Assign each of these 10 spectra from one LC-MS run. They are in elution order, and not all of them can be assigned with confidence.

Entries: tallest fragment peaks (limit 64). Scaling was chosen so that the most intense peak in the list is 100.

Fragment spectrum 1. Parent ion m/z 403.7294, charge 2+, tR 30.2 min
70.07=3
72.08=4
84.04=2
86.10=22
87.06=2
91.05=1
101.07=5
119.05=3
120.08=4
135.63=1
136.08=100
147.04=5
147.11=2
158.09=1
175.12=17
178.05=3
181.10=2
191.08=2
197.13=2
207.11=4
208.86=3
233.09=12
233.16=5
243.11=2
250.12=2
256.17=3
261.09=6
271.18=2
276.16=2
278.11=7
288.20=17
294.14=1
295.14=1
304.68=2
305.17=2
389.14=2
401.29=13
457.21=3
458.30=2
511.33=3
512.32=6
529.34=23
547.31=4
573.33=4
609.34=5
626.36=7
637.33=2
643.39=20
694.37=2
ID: YNAGLIR, 0.99
Error: -0.5 ppm | Residues the ladder does not order: none
Identified fragments:
y1	175.12
y2	288.20
y3	401.29
y4	458.30
y5	529.34
y6	643.39
b2	278.11
y1-NH3	158.09
y2-NH3	271.18
y5-NH3	512.32
y6-NH3	626.36
b2-NH3	261.09
b4-NH3	389.14
a2	250.12
int NAG	243.11
immonium L/I	86.10
immonium N	87.06
immonium Y	136.08

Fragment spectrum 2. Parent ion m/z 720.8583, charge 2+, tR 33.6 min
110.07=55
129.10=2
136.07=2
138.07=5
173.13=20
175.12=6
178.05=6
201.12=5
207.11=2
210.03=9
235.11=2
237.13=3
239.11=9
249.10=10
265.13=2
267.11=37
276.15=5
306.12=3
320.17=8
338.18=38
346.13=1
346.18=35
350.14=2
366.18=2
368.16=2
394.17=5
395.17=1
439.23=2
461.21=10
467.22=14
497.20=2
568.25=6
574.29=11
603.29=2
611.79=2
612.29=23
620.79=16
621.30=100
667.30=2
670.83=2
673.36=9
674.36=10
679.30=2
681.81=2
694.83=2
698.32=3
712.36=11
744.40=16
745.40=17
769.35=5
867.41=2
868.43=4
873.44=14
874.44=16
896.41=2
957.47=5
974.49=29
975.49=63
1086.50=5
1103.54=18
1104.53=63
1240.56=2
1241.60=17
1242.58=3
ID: TVHETEAVIDNGR, 0.99
Error: +1.1 ppm | Residues the ladder does not order: T1-V2, N11-G12
Identified fragments:
y1	175.12
y3	346.18
y4	461.21
y5	574.29
y6	673.36
y7	744.40
y8	873.44
y9	974.49
y10	1103.54
y11²⁺	620.79
b2	201.12
b3	338.18
b4	467.22
b8	867.41
y9-NH3	957.47
y10-NH3	1086.50
y11-H2O²⁺	611.79
y11-NH3²⁺	612.29
b3-H2O	320.17
b6-H2O	679.30
a2	173.13
a4	439.23
int VH	237.13
int HE-CO	239.11
int HE-H2O	249.10
int HE	267.11
int HET-H2O	350.14
int VHE	366.18
int HET	368.16
int HETE	497.20
immonium H	110.07

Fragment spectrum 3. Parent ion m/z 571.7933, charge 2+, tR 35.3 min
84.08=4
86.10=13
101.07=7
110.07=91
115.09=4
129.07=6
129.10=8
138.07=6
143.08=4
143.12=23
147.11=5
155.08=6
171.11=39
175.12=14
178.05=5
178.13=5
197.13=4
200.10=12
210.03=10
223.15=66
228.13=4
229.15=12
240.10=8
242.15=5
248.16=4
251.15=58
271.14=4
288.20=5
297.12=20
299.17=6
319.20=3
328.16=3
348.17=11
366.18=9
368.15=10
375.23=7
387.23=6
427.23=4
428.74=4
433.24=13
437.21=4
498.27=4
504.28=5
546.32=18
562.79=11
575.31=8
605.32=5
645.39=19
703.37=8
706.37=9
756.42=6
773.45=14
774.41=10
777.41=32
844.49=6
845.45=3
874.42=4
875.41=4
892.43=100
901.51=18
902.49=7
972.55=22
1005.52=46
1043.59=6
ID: HLDATTELSR, 0.99
Error: -0.6 ppm | Residues the ladder does not order: L8-S9
Identified fragments:
y1	175.12
y3	375.23
y4	504.28
y5	605.32
y6	706.37
y7	777.41
y8	892.43
y9	1005.52
b2	251.15
b3	366.18
b4	437.21
y8-H2O	874.42
y8-NH3	875.41
b3-H2O	348.17
a2	223.15
prec-H2O²⁺	562.79
immonium L/I	86.10
immonium H	110.07

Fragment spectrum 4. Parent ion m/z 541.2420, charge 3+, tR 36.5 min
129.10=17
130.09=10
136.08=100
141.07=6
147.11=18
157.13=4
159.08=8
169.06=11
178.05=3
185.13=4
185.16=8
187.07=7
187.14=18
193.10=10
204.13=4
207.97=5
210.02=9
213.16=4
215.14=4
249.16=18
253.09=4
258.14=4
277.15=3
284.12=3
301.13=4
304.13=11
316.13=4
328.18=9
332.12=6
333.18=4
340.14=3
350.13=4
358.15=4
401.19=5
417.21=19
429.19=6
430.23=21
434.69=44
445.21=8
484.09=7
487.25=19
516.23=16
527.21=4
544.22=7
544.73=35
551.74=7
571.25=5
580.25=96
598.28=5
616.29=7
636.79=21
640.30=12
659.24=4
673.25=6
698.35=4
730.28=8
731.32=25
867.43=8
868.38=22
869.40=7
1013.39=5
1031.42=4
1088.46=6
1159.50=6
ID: EGYIAGYHDE(cam)PGEK, 0.65; EGYIAGYHDEPGE(cam)K, 0.05
The doubt is over which residue is modified.
Identified fragments for the leading candidate:
y1	147.11
y3	333.18
y4	430.23
y5	616.29
y6	731.32
y7	868.38
y7²⁺	434.69
y8²⁺	516.23
y9	1088.46
y9²⁺	544.73
y10	1159.50
y10²⁺	580.25
y11²⁺	636.79
b2	187.07
b3	350.13
y1-H2O	129.10
y1-NH3	130.09
y2-H2O	258.14
y5-H2O	598.28
y10-H2O²⁺	571.25
b2-H2O	169.06
b3-H2O	332.12
b4-H2O	445.21
a2	159.08
int IA-CO	157.13
int IA	185.13
int YI-CO	249.16
int HD	253.09
int YI	277.15
int E(cam)P	284.12
int YH	301.13
int GYH	358.15
int AGYH	429.19
immonium Y	136.08

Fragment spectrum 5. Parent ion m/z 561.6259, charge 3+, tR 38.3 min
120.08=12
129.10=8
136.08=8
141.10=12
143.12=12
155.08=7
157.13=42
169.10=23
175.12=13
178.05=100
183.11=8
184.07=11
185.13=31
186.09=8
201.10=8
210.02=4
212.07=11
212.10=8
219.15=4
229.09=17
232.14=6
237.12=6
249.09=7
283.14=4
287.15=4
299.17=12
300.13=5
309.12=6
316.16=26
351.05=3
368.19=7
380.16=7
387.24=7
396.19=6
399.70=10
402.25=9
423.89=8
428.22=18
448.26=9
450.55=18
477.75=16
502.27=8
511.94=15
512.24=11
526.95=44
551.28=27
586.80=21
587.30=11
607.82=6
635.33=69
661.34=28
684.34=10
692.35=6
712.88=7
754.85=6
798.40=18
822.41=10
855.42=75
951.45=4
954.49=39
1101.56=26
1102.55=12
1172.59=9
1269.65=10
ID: LANNPAFVGHVC(cam)GLGR with an M+1 precursor, 0.99
Residues the ladder does not order: L1-A2, V11-C12, G13-L14
Identified fragments:
y1	175.12
y2	232.14
y4	402.25
y6	661.34
y7	798.40
y7²⁺	399.70
y8	855.42
y8²⁺	428.22
y9	954.49
y9²⁺	477.75
y10	1101.56
y10²⁺	551.28
y11²⁺	586.80
y12	1269.65
y12²⁺	635.33
y13²⁺	692.35
b2	185.13
b3	299.17
b4-NH3	396.19
a2	157.13
int PA-CO	141.10
int PA	169.10
int AN	186.09
int NN-CO	201.10
int NP	212.10
int NN	229.09
int NPA	283.14
int ANN	300.13
int PAF	316.16
immonium F	120.08

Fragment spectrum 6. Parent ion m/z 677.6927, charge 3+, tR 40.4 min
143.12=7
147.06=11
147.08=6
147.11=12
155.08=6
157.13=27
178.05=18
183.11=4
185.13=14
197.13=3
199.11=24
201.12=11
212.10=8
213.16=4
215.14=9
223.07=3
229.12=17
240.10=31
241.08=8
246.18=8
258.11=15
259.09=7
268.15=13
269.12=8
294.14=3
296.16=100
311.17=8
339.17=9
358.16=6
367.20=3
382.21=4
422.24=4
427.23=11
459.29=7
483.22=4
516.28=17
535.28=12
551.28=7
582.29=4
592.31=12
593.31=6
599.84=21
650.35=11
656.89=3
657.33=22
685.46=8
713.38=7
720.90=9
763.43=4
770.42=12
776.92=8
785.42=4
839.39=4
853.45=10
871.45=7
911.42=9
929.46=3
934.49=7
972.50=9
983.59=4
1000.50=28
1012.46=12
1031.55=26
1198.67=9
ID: (cam)-IRSENLTEPGNIVEFQK, 0.25; IRSE(cam)NLTEPGNIVEFQK, 0.10
The doubt is over which residue is modified.
Identified fragments for the leading candidate:
y1	147.11
y3	422.24
y4	551.28
y5	650.35
y6	763.43
y8	934.49
y9	1031.55
y9²⁺	516.28
b5	657.33
b6	770.42
b7	871.45
b8	1000.50
b7-H2O	853.45
b7-H2O²⁺	427.23
a1	143.12
a8	972.50
int PGN	269.12
int PGNI	382.21

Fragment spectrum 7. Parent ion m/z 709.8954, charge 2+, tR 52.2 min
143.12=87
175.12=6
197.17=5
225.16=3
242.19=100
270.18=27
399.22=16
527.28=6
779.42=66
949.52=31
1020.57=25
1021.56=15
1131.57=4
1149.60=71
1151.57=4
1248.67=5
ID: (cam)-LVEAGLPAFAAFR, 0.80
Identified fragments:
y1	175.12
y7	779.42
y9	949.52
y10	1020.57
y11	1149.60
y12	1248.67
b2	270.18
b3	399.22
b5	527.28
a1	143.12
a2	242.19

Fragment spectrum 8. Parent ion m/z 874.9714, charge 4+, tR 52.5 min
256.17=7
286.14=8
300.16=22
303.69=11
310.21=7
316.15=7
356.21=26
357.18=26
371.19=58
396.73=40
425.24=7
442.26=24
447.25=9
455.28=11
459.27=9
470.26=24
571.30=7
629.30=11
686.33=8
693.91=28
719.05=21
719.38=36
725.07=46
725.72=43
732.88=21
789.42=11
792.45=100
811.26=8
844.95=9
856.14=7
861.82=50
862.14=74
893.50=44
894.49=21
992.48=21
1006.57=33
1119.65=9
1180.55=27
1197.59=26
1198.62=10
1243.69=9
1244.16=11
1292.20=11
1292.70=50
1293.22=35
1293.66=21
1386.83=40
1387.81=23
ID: AALDVTDPEPPPAEHPLWTAPGLLLTPHVGGAVR with an M+2 precursor, 0.90
Residues the ladder does not order: A1-L3, P8-E9, P11-A20, P21-L23, P27-V29, G30-R34
Identified fragments:
y5	459.27
y8	792.45
y8²⁺	396.73
y9	893.50
y9²⁺	447.25
y10	1006.57
y11	1119.65
y14	1386.83
y14²⁺	693.91
y24²⁺	1243.69
y25²⁺	1292.20
y25³⁺	861.82
b3	256.17
b4	371.19
b5	470.26
b6	571.30
b7	686.33
b25-H2O²⁺	1292.70
a5	442.26
int ALD	300.16
int DVT	316.15

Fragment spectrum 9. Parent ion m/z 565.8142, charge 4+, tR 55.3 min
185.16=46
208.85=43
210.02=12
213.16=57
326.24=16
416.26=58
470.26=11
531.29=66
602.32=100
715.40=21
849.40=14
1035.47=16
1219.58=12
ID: VLLAGEPELHATAEIIADAVAR with an M+1 precursor, 0.90
Residues the ladder does not order: V1-L2, A4-I15, A19-R22
Identified fragments:
y4	416.26
y5	531.29
y6	602.32
y7	715.40
b2	213.16
b3	326.24
a2	185.16

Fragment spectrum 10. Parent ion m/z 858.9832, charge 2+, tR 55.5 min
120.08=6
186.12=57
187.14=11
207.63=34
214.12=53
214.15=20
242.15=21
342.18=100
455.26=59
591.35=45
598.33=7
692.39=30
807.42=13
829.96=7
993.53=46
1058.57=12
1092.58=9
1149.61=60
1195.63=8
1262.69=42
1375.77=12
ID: (cam)-GVQILGVSVDTPFSLK, 0.70
Identified fragments:
y5	591.35
y6	692.39
y7	807.42
y9	993.53
y10	1092.58
y11	1149.61
y12	1262.69
y13	1375.77
b2	214.12
b3	342.18
b4	455.26
a2	186.12
int QI-CO	214.15
int QI	242.15
immonium F	120.08

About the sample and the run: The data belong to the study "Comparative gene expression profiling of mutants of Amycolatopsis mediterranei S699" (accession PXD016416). Sample: Amycolatopsis mediterranei S699. Digested with trypsin. Acquisition instrument: Q Exactive.